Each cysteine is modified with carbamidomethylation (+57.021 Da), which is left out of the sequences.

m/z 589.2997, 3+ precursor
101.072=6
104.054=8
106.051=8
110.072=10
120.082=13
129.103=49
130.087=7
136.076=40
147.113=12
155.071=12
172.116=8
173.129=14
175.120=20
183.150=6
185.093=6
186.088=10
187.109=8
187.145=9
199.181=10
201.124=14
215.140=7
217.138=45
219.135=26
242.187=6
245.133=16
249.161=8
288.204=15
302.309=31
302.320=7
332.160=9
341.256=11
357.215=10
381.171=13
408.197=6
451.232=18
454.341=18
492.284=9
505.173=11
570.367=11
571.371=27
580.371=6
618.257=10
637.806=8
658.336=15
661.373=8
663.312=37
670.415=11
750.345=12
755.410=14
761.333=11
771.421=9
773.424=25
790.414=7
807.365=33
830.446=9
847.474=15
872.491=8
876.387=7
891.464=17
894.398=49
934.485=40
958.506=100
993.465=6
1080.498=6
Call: YKVTPPSVSGSPDFER
Chance of being right: 99%
Modifications: none | Molecular formula: C79H120N20O26 | Precursor mass error: +5.1 ppm | Share of listed intensity explained: 32% | Backbone bonds with an ion: 9 of 15 | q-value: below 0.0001 | Protein match: Microsomal glutathione S-transferase 2 (MGST2, Q2KJG4) | Order not fixed by the main ion series: Y1-T4, P12-D13, F14-E15
Assignments:
y(1)	175.120
y(3)	451.232
y(5)	663.312
y(5)²⁺	332.160
y(6)	750.345
y(7)	807.365
y(8)	894.398
y(9)	993.465
y(10)	1080.498
y(12)²⁺	637.806
b(4)	492.284
b(7)	773.424
b(8)	872.491
b(13)²⁺	658.336
y(8)-H2O	876.387
b(7)-H2O	755.410
imm. F	120.082
imm. Y	136.076

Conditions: The sample comes from Bos taurus. Sample details: material: in vitro matured oocytes (pool of 200). Protein cleavage by trypsin. Run on Q Exactive.